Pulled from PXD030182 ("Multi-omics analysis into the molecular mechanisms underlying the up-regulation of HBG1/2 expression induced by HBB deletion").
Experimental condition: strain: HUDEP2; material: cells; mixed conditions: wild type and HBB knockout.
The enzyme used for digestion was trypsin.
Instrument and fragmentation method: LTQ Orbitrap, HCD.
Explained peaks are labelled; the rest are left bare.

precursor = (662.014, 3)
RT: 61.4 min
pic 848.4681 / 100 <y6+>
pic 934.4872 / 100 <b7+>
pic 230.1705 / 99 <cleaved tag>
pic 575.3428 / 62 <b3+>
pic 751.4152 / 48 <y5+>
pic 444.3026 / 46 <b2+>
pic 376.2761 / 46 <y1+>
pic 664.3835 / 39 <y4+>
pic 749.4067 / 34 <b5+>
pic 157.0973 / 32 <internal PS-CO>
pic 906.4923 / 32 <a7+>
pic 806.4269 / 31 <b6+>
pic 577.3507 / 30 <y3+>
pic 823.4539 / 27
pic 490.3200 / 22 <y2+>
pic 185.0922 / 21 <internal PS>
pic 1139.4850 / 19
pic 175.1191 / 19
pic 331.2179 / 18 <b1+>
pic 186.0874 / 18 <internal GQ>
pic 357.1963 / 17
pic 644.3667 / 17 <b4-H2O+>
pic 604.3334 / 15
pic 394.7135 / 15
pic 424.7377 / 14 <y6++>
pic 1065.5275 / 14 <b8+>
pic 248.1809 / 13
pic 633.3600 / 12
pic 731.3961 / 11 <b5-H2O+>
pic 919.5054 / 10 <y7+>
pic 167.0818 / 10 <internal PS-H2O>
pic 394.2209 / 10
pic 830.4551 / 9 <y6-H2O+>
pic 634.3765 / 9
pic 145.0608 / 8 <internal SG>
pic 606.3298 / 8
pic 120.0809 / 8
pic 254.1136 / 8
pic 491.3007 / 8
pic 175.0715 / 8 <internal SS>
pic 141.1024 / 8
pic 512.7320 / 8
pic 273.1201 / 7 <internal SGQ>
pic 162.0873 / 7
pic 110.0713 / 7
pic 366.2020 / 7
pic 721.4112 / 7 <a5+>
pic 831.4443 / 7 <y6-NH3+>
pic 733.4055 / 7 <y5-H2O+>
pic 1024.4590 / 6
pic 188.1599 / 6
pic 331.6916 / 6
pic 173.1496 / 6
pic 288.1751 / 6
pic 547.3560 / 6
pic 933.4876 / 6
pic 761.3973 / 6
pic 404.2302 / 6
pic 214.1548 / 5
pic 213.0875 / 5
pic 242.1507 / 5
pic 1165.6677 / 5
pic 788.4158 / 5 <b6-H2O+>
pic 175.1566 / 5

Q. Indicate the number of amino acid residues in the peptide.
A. 15 amino acid residues.

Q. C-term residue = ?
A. K = lysine.

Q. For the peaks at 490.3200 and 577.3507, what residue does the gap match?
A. The match is serine (S): gap 87.0307, residue mass 87.0320.

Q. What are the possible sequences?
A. (+229.16)-TLMSSGQMAPSSSNK(+229.16) 99%

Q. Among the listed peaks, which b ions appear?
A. b1, b2, b3, b5, b6, b7 and b8.